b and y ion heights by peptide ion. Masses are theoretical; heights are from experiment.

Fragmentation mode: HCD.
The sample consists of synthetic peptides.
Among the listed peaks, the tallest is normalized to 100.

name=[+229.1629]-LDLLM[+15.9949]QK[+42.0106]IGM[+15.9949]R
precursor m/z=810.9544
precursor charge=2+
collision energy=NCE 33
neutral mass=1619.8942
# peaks
* 175.119 -> 20 <y1>
* 322.154 -> 1 <y2>
* 343.254 -> 38 <b1>
* 379.176 -> 8 <y3>
* 458.281 -> 100 <b2>
* 492.260 -> 3 <y4>
* 565.328 -> 8 <b7(2+)>
* 571.365 -> 25 <b3>
* 650.381 -> 2 <b9(2+)>
* 662.365 -> 3 <y5>
* 684.449 -> 27 <b4>
* 790.424 -> 5 <y6>
* 831.485 -> 6 <b5>
* 937.459 -> 1 <y7>
* 959.543 -> 5 <b6>
* 1050.543 -> 2 <y8>
* 1129.649 -> 5 <b7>
* 1163.628 -> 3 <y9>
* 1242.733 -> 5 <b8>
* 1278.654 -> 3 <y10>
* 1299.754 -> 2 <b9>

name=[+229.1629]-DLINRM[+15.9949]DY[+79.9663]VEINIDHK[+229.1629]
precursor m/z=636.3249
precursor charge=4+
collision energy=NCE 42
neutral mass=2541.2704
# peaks
* 257.171 -> 50 <y2(2+)>
* 314.684 -> 16 <y3(2+)>
* 345.197 -> 22 <b1>
* 371.226 -> 6 <y4(2+)>
* 376.276 -> 100 <y1>
* 421.258 -> 14 <b5(2+)>
* 428.248 -> 4 <y5(2+)>
* 458.281 -> 20 <b2>
* 484.790 -> 5 <y6(2+)>
* 494.776 -> 2 <b6(2+)>
* 513.335 -> 83 <y2>
* 552.289 -> 27 <b7(2+)>
* 571.365 -> 12 <b3>
* 628.362 -> 40 <y3>
* 673.804 -> 22 <b8(2+)>
* 685.408 -> 7 <b4>
* 723.339 -> 11 <b9(2+)>
* 733.367 -> 2 <y15(3+)>
* 741.446 -> 7 <y4>
* 787.860 -> 24 <b10(2+)>
* 841.509 -> 2 <b5>
* 844.402 -> 2 <b11(2+)>
* 855.489 -> 7 <y5>
* 901.423 -> 4 <b12(2+)>

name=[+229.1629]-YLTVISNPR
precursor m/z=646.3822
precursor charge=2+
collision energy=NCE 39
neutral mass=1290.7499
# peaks
* 175.119 -> 49 <y1>
* 272.172 -> 94 <y2>
* 386.215 -> 7 <y3>
* 393.234 -> 86 <b1>
* 473.247 -> 14 <y4>
* 506.318 -> 39 <b2>
* 586.331 -> 24 <y5>
* 607.365 -> 83 <b3>
* 685.399 -> 31 <y6>
* 706.434 -> 100 <b4>
* 786.447 -> 62 <y7>
* 819.518 -> 46 <b5>
* 899.531 -> 74 <y8>
* 906.550 -> 40 <b6>
* 1020.593 -> 26 <b7>
* 1117.646 -> 19 <b8>

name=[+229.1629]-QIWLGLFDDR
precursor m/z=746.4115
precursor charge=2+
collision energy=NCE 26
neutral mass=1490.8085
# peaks
* 175.119 -> 38 <y1>
* 290.146 -> 100 <y2>
* 358.229 -> 23 <b1>
* 405.173 -> 4 <y3>
* 471.313 -> 19 <b2>
* 552.241 -> 3 <y4>
* 657.392 -> 10 <b3>
* 665.325 -> 1 <y5>
* 722.347 -> 12 <y6>
* 770.476 -> 18 <b4>
* 827.498 -> 7 <b5>
* 835.431 -> 6 <y7>
* 940.582 -> 11 <b6>
* 1021.510 -> 17 <y8>
* 1087.650 -> 5 <b7>
* 1134.594 -> 14 <y9>
* 1202.677 -> 71 <b8>
* 1317.704 -> 30 <b9>

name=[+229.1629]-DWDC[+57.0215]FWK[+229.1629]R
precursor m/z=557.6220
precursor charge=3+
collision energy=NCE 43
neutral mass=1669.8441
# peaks
* 175.119 -> 100 <y1>
* 266.692 -> 5 <y2(2+)>
* 345.197 -> 78 <b1>
* 359.732 -> 7 <y3(2+)>
* 433.266 -> 5 <y4(2+)>
* 513.281 -> 71 <y5(2+)>
* 531.276 -> 18 <b2>
* 532.377 -> 3 <y2>
* 570.795 -> 5 <y6(2+)>
* 646.303 -> 83 <b3>
* 663.834 -> 26 <y7(2+)>
* 718.456 -> 2 <y3>
* 748.873 -> 8 <b7(2+)>
* 806.334 -> 23 <b4>
* 865.525 -> 1 <y4>
* 953.402 -> 10 <b5>
* 1025.555 -> 2 <y5>
* 1139.482 -> 2 <b6>

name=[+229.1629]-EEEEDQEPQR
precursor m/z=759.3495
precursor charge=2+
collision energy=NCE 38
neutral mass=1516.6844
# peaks
* 175.119 -> 46 <y1>
* 359.213 -> 27 <b1>
* 400.230 -> 80 <y3>
* 488.255 -> 24 <b2>
* 529.273 -> 15 <y4>
* 617.298 -> 22 <b3>
* 657.331 -> 90 <y5>
* 746.341 -> 21 <b4>
* 772.358 -> 12 <y6>
* 861.368 -> 100 <b5>
* 901.401 -> 9 <y7>
* 989.426 -> 33 <b6>
* 1118.469 -> 47 <b7>
* 1159.486 -> 13 <y9>

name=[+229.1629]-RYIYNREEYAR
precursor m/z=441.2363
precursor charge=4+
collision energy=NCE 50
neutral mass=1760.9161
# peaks
* 175.119 -> 100 <y1>
* 193.639 -> 35 <b1(2+)>
* 246.156 -> 29 <y2>
* 275.171 -> 15 <b2(2+)>
* 331.713 -> 13 <b3(2+)>
* 365.880 -> 4 <b6(3+)>
* 386.271 -> 11 <b1>
* 408.894 -> 2 <b7(3+)>
* 409.219 -> 32 <y3>
* 412.206 -> 2 <y6(2+)>
* 413.245 -> 5 <b4(2+)>
* 469.228 -> 4 <y7(2+)>
* 470.266 -> 12 <b5(2+)>
* 538.262 -> 19 <y4>
* 549.335 -> 7 <b2>
* 550.760 -> 7 <y8(2+)>
* 662.419 -> 4 <b3>
* 667.305 -> 11 <y5>
* 825.482 -> 2 <b4>
* 939.525 -> 3 <b5>

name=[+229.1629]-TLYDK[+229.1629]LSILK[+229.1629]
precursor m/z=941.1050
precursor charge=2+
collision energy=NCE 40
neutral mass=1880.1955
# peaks
* 331.218 -> 69 <b1>
* 376.276 -> 99 <y1>
* 444.302 -> 54 <b2>
* 489.360 -> 57 <y2>
* 540.329 -> 10 <b5(2+)>
* 580.413 -> 47 <y6(2+)>
* 596.871 -> 13 <b6(2+)>
* 602.444 -> 16 <y3>
* 607.365 -> 23 <b3>
* 640.387 -> 26 <b7(2+)>
* 689.476 -> 42 <y4>
* 722.392 -> 100 <b4>
* 802.560 -> 27 <y5>
* 1079.650 -> 46 <b5>
* 1159.818 -> 36 <y6>
* 1192.734 -> 27 <b6>
* 1274.845 -> 12 <y7>
* 1279.766 -> 33 <b7>
* 1392.850 -> 10 <b8>
* 1505.934 -> 17 <b9>

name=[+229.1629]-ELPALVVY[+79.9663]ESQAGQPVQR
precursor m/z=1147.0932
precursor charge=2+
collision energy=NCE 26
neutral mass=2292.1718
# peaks
* 175.119 -> 18 <y1>
* 303.178 -> 10 <y2>
* 359.213 -> 33 <b1>
* 472.297 -> 100 <b2>
* 499.299 -> 49 <y4>
* 627.357 -> 5 <y5>
* 640.387 -> 17 <b4>
* 684.379 -> 15 <y6>
* 753.471 -> 25 <b5>
* 755.416 -> 14 <y7>
* 852.539 -> 27 <b6>
* 883.474 -> 5 <y8>
* 911.448 -> 4 <y16(2+)>
* 951.608 -> 16 <b7>
* 967.990 -> 7 <y17(2+)>
* 970.506 -> 14 <y9>
* 1099.549 -> 5 <y10>
* 1194.637 -> 6 <b8>
* 1323.680 -> 8 <b9>
* 1342.579 -> 13 <y11>
* 1441.647 -> 17 <y12>
* 1538.771 -> 4 <b11>
* 1540.716 -> 15 <y13>
* 1609.808 -> 5 <b12>
* 1653.800 -> 7 <y14>
* 1794.888 -> 14 <b14>
* 1821.890 -> 37 <y16>
* 1934.974 -> 8 <y17>

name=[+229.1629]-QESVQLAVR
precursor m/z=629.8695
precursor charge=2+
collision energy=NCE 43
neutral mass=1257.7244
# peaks
* 175.119 -> 100 <y1>
* 274.187 -> 10 <y2>
* 345.224 -> 11 <y3>
* 358.229 -> 32 <b1>
* 458.309 -> 8 <y4>
* 487.271 -> 26 <b2>
* 574.303 -> 57 <b3>
* 586.367 -> 6 <y5>
* 673.372 -> 39 <b4>
* 685.436 -> 4 <y6>
* 772.468 -> 14 <y7>
* 801.430 -> 45 <b5>
* 901.510 -> 9 <y8>
* 914.514 -> 10 <b6>
* 985.552 -> 4 <b7>

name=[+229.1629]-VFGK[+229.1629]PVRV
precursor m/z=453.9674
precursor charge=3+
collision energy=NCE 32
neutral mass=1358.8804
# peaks
* 118.086 -> 2 <y1>
* 329.239 -> 11 <b1>
* 414.287 -> 1 <y5(2+)>
* 442.798 -> 6 <y6(2+)>
* 445.797 -> 100 <b4(2+)>
* 470.309 -> 7 <y4>
* 476.307 -> 3 <b2>
* 494.323 -> 3 <b5(2+)>
* 516.332 -> 32 <y7(2+)>
* 533.328 -> 2 <b3>
* 543.857 -> 36 <b6(2+)>
* 1031.656 -> 1 <y7>

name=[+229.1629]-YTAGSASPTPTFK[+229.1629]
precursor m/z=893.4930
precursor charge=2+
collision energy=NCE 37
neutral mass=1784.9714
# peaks
* 376.276 -> 52 <y1>
* 393.234 -> 52 <b1>
* 494.281 -> 36 <b2>
* 523.344 -> 30 <y2>
* 565.318 -> 29 <b3>
* 622.340 -> 23 <b4>
* 624.392 -> 8 <y3>
* 709.372 -> 41 <b5>
* 721.445 -> 100 <y4>
* 780.409 -> 37 <b6>
* 822.492 -> 9 <y5>
* 867.441 -> 48 <b7>
* 919.545 -> 41 <y6>
* 964.494 -> 2 <b8>
* 1006.577 -> 17 <y7>
* 1065.541 -> 18 <b9>
* 1077.614 -> 6 <y8>
* 1164.646 -> 4 <y9>
* 1221.668 -> 8 <y10>
* 1263.642 -> 3 <b11>
* 1292.705 -> 5 <y11>
* 1393.752 -> 7 <y12>
* 1410.710 -> 2 <b12>